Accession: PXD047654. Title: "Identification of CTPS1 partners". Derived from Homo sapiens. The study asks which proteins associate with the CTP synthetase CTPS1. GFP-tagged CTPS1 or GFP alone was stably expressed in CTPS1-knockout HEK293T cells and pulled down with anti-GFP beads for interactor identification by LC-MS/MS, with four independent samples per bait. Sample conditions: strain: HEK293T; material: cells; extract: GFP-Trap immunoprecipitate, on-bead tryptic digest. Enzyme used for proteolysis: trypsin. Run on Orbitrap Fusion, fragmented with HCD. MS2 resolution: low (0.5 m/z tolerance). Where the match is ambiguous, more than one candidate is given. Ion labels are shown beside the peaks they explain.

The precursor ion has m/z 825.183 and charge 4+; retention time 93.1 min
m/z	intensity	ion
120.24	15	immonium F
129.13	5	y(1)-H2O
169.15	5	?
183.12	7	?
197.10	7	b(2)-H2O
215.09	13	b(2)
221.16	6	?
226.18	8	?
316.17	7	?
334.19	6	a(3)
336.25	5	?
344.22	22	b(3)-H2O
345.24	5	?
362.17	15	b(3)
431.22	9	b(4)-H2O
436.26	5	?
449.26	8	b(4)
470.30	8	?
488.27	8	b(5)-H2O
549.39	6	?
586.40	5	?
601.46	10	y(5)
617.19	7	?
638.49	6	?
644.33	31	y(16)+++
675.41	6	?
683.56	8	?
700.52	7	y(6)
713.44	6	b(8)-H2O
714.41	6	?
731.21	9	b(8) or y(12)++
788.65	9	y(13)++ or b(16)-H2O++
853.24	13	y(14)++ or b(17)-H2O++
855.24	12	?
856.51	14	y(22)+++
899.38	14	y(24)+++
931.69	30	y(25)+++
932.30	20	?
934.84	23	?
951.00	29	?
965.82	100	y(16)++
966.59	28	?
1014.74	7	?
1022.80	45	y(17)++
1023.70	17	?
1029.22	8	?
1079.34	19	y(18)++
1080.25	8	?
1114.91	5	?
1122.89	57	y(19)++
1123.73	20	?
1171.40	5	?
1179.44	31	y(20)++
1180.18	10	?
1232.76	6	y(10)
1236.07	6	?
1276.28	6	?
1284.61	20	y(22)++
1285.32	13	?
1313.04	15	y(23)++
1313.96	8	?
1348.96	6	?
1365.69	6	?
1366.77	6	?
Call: [Acetyl]-ATFSGPAGPILSLNPQEDVEFQKEVAQVRK
Posterior probability: 0.99
Chemical formula: C147H233N39O47 | Theoretical neutral mass: 3296.7041 Da | Bonds covered: 15 of 29 | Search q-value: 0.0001 | Protein match: MKI67 FHA domain-interacting nucleolar phosphoprotein (NIFK, Q9BYG3) | Position in protein: 2-31 | Taxon: Homo sapiens | Order not shown by the fragments: A1-T2, P9-I10, P15-E20, F21-E24, A26-K30